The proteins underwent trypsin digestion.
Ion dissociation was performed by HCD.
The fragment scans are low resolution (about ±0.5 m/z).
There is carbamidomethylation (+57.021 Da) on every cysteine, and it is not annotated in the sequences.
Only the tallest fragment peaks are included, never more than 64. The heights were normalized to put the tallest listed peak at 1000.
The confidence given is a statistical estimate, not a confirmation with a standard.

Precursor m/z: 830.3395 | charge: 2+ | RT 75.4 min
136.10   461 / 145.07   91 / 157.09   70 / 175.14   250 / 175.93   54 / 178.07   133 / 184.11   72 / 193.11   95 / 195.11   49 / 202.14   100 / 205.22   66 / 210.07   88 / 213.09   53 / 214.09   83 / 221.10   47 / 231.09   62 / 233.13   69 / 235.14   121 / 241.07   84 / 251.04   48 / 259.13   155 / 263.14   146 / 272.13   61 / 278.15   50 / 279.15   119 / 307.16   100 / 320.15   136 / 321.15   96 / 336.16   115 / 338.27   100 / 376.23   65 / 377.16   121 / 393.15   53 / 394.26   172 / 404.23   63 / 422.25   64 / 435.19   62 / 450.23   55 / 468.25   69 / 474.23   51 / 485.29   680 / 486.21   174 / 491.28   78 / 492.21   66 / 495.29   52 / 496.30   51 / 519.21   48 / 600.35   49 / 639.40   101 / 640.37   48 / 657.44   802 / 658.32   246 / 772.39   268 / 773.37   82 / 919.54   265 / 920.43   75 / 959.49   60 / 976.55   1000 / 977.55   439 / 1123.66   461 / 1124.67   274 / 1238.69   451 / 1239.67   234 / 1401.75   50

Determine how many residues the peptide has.
15 residues in total.

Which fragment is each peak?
{"175.14": "y1", "338.27": "y2", "485.29": "y3", "600.35": "y4", "657.44": "y5", "772.39": "y6", "919.54": "y7", "976.55": "y8", "1123.66": "y9", "1238.69": "y10", "1401.75": "y11", "145.07": "b2", "202.14": "b3", "259.13": "b4", "422.25": "b5", "157.09": "y1-H2O", "320.15": "y2-H2O", "468.25": "y3-NH3", "639.40": "y5-H2O", "959.49": "y8-NH3", "184.11": "b3-H2O", "241.07": "b4-H2O", "404.23": "b5-H2O", "519.21": "b6-H2O", "231.09": "a4", "394.26": "a5", "136.10": "immonium Y", "486.21": "y3 M+1", "658.32": "y5 M+1", "773.37": "y6 M+1", "920.43": "y7 M+1", "977.55": "y8 M+1", "1124.67": "y9 M+1", "1239.67": "y10 M+1"}

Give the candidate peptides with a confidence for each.
SGGGYDFGFDGDFYR - 99%

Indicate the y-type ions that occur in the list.
y1, y2, y3, y4, y5, y6, y7, y8, y9, y10 and y11.